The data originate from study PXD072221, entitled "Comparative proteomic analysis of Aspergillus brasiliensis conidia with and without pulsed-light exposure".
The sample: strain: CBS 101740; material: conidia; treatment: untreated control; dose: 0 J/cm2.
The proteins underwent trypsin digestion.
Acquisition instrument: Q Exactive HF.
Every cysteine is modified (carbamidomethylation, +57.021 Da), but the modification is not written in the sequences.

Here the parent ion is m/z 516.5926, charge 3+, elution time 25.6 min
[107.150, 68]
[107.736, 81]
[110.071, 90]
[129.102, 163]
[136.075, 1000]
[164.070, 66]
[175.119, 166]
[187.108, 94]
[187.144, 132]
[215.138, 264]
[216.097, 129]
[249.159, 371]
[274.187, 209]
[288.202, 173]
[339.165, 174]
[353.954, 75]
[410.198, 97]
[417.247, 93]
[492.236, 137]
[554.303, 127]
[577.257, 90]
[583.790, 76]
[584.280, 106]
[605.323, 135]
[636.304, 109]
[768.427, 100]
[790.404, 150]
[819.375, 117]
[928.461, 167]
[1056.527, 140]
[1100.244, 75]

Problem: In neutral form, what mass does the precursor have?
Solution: 1546.756 Da, from (m/z − 1.00728) × 3.

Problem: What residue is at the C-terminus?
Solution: Residue: arginine (R).

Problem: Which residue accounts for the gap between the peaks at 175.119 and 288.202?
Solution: The step is 113.083; leucine or isoleucine (L/I) has residue mass 113.084 and matches it.

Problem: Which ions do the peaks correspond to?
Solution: 175.119 y1, 288.202 y2, 417.247 y3, 554.303 y4, 768.427 y6, 928.461 y7, 1056.527 y8, 636.304 y10^2, 492.236 b4, 583.790 y9-18^2, 584.280 y9-17^2, 249.159 a2, 187.144 internal TL-28, 215.138 internal TL, 216.097 internal SQ, 110.071 H immonium, 136.075 Y immonium

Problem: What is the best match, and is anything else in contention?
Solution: YLSQQCTLHEIR, 99%

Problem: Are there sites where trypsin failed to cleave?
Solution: Zero.

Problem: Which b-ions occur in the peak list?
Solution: b4.

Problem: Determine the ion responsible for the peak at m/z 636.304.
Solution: m/z 636.304 = y10^2; the last 10 residues (SQQCTLHEIR), charge 2+.